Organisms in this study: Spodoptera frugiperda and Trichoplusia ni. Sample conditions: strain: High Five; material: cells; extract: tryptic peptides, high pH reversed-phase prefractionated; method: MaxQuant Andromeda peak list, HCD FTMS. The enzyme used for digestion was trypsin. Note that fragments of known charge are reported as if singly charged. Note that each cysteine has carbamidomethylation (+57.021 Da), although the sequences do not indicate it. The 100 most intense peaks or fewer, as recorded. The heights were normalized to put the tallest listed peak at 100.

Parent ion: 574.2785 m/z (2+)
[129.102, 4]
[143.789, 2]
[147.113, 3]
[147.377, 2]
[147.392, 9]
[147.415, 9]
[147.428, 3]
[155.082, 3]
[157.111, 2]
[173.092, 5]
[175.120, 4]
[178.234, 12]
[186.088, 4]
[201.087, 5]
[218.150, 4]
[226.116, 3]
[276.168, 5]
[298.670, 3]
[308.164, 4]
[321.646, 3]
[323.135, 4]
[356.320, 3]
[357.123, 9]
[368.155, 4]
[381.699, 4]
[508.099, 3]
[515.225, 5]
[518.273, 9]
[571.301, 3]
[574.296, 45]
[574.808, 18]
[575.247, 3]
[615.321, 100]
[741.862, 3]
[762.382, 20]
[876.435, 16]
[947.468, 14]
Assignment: EAANFPNQTR
Certainty: high, 99%
PTMs: none | Calculated mass: 1146.5418 Da | Error: +0.6 ppm | Cleavages seen: 7 of 9 | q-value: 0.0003 | Order not fixed by the main ion series: E1-A2, N7-Q8
Fragment annotation: 175.120 [y1]; 276.168 [y2]; 518.273 [y4]; 615.321 [y5]; 308.164 [y5^2]; 762.382 [y6]; 381.699 [y6^2]; 876.435 [y7]; 947.468 [y8]; 201.087 [b2]; 368.155 [b4-H2O]; 515.225 [b5-H2O]; 173.092 [a2]; 186.088 [AN internal]